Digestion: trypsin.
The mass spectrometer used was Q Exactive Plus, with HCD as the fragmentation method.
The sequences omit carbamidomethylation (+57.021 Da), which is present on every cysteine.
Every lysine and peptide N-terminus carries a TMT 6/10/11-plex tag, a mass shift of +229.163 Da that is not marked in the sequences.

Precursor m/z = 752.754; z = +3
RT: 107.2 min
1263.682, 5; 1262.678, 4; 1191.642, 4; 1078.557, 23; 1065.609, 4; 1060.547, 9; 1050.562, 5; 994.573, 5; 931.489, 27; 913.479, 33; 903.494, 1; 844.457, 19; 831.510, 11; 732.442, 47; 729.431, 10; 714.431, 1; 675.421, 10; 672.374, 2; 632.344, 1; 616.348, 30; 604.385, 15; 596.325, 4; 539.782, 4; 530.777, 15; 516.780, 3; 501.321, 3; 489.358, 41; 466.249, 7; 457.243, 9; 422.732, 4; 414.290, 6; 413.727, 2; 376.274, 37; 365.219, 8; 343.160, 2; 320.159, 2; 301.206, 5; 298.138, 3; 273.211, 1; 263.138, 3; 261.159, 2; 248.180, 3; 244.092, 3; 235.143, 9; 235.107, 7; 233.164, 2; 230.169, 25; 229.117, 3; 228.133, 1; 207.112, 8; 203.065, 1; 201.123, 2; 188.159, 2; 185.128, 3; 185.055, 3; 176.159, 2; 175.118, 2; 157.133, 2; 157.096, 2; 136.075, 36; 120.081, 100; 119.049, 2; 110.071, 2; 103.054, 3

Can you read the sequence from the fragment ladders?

The precursor ion (m/z 752.754, charge 3+) has a neutral mass of 2255.240 Da.

y series, read from the C-terminus, beginning at water plus a proton (19.018):
y1 376.274: +357.256 = K(+229.16)
y2 489.358: +113.084 = L/I
y3 604.385: +115.027 = D
y4 675.421: +71.036 = A
y5 732.442: +57.021 = G
y6 831.510: +99.068 = V
y7 994.573: +163.063 = Y
y8 1065.609: +71.036 = A
Gap from the last y ion to MH+: 1190.64 = a gap of unknown composition

From the N-terminus, the b series, with one proton (1.007) as its origin:
b1 301.206: +300.199 = A with the terminal +229.16
b2 414.290: +113.084 = L/I
b3 501.321: +87.031 = S
b4 616.348: +115.027 = D
b5 729.431: +113.083 = L/I
b6 844.457: +115.026 = D
b7 931.489: +87.032 = S
b8 1078.557: +147.068 = F
b9 1191.642: +113.085 = L/I
b10 1262.678: +71.036 = A

Result: ALSDIDSFIAYVGADLK, 2255.245 Da (calculated). Caveat: nothing in these steps tells L from I.

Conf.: 0.99
Matched peaks: 120.081 [imm(F)], 136.075 [imm(Y)], 157.096 [internal-VG], 157.133 [internal-IA-CO], 185.055 [internal-SD-H2O], 185.128 [internal-IA], 201.123 [internal-LS], 203.065 [internal-SD], 207.112 [internal-SF-CO], 228.133 [internal-VGA], 229.117 [internal-DI], 230.169 [cleaved tag], 233.164 [internal-FI-CO], 235.107 [internal-SF], 235.143 [internal-YV-CO], 244.092 [internal-GAD], 261.159 [internal-FI], 263.138 [internal-YV], 273.211 [a1], 301.206 [b1], 320.159 [internal-YVG], 343.160 [internal-VGAD], 376.274 [y1], 414.290 [b2], 489.358 [y2], 501.321 [b3], 604.385 [y3], 616.348 [b4], 675.421 [y4], 714.431 [y5-H2O], 729.431 [b5], 732.442 [y5], 831.510 [y6], 844.457 [b6], 903.494 [a7], 913.479 [b7-H2O], 931.489 [b7], 994.573 [y7], 1050.562 [a8], 1060.547 [b8-H2O], 1065.609 [y8], 1078.557 [b8], 1191.642 [b9], 1262.678 [b10], 1263.682 [b10 isotope]